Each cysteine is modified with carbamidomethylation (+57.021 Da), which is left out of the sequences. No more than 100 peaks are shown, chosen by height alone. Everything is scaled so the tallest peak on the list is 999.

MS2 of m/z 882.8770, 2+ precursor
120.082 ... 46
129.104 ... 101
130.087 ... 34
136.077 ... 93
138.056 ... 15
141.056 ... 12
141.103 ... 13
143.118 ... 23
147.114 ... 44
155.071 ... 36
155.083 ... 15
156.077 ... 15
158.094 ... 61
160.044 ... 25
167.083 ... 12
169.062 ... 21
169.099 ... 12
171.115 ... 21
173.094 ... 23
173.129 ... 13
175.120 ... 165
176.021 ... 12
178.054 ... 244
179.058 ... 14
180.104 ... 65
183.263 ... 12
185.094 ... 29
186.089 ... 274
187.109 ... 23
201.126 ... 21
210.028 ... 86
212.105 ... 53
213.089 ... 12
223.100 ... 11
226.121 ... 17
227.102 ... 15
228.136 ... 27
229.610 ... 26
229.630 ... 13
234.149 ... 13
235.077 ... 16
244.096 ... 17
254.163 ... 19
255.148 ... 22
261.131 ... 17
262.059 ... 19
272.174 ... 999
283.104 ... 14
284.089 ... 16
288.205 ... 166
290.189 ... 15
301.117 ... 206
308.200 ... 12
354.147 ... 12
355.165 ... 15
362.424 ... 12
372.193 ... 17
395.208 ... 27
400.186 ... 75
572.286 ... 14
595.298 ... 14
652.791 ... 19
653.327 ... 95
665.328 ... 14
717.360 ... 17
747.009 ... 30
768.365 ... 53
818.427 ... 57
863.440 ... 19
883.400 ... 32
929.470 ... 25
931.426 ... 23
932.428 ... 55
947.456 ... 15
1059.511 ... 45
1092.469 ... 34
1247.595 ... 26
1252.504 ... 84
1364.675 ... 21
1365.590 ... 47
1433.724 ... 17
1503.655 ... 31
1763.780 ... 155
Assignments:
158.09,a(2)
169.06,b(2)-NH3
175.12,y(1)
185.09,int DP-CO
186.09,b(2)
213.09,int DP
228.14,int VGA
244.10,int AGD
254.16,y(2)-H2O
255.15,y(2)-NH3
272.17,y(2)
283.10,b(3)-H2O
284.09,b(3)-NH3
301.12,b(3)
372.19,a(4)
400.19,b(4)
572.29,y(6)
932.43,y(9)
1092.47,y(10)
1252.50,y(11)
1365.59,y(12)
Shortlist:
- NADVICCTCVGAGDPR, near certain
Mods: only the fixed ones; Chemical formula: C68H113N23O26S3; Calculated monoisotopic mass: 1763.7389 Da; Error: +0.3 ppm; Explained intensity: 50%; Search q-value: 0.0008; Measured neutral mass: 1763.739 Da; Specificity: one end was not made by the enzyme

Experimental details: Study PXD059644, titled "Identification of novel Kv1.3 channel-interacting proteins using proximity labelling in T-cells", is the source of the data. Sample organism: Homo sapiens. The sample: strain: Jurkat clone E6-1; material: cells; medium: RPMI-1640 with 10% FBS. Peptides were produced with trypsin as the protease. Data acquired on Q Exactive. Multiply charged fragments may be listed at their singly charged m/z, since the data were charge-deconvoluted.